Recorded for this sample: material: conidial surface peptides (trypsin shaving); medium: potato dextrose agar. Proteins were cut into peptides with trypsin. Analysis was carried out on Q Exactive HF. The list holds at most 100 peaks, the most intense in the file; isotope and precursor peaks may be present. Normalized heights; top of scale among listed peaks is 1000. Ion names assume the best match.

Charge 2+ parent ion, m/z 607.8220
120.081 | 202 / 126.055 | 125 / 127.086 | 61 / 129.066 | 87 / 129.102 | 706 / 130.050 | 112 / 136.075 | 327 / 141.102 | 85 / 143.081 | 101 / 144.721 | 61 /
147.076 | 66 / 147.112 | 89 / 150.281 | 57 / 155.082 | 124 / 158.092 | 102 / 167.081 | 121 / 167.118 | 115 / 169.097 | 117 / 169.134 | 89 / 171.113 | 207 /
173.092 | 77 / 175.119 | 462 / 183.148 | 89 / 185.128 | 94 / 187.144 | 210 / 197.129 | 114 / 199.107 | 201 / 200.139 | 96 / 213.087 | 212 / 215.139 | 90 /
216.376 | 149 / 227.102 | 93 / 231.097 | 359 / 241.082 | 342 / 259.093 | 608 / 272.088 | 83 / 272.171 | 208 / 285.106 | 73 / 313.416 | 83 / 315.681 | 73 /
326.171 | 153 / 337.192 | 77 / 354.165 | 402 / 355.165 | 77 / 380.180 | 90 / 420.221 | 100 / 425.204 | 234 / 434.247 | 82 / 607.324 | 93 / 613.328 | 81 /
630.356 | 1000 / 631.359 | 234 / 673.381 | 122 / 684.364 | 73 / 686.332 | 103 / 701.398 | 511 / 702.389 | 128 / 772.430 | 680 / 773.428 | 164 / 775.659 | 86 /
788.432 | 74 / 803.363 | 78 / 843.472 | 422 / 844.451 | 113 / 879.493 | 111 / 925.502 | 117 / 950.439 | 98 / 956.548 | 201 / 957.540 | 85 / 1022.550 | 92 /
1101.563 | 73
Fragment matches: y1+ +R at 175.119 | y4+ +SSA at 420.221 | y6+ +PL at 630.356 | y6++ at 315.681 | y7+ +A at 701.398 | y8+ +A at 772.430 | y9+ +A at 843.472 | y10+ +L at 956.548 | b2+ +EE at 259.093 | y1-NH3+ at 158.092 | y6-NH3+ at 613.328 | y7-NH3+ at 684.364 | b2-H2O+ at 241.082 | b3-H2O+ at 354.165 | b4-H2O+ at 425.204 | a2+ at 231.097 | internal-AP-CO at 141.102 | internal-AA at 143.081 | internal-AP at 169.097 | internal-LA at 185.128 | b3-H2O+ iso1 at 355.165 | y6+ iso1 at 631.359 | y8+ iso1 at 773.428
Candidate sequences:
1) EELAAAPLSSAR: confident, 99%
Formula: C51H87N15O19 | Calculated monoisotopic mass: 1213.6303 Da | Intensity explained: 52% | Bond coverage: 7 of 11 | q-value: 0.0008 | Order not shown by the fragments: P7-L8, S9-A11